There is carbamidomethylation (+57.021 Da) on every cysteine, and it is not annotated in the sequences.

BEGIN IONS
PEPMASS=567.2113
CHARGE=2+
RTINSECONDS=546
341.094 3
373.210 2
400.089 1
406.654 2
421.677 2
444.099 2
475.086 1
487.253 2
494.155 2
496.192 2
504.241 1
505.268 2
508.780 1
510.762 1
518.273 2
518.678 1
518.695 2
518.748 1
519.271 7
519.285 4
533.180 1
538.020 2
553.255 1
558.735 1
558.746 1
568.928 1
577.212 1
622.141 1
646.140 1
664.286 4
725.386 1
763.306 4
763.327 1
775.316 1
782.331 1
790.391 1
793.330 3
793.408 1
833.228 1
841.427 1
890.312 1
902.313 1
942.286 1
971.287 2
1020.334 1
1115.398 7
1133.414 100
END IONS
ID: Y(+79.97)PEGSSEER
Reliability: 90%
Formula: C43H65N12O22P
Calculated mass: 1132.4074 Da
Mass error: +0.6 ppm
Explained intensity: 60%
Measured neutral mass: 1132.408 Da
Order taken from the database: Y1-P2, G4-R9
Explained peaks: 664.286 y_6, 793.330 y_7, 341.094 b_2, 775.316 y_7-H2O, 1133.414 precursor

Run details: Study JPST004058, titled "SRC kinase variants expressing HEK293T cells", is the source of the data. Derived from Homo sapiens. Digestion enzyme: trypsin.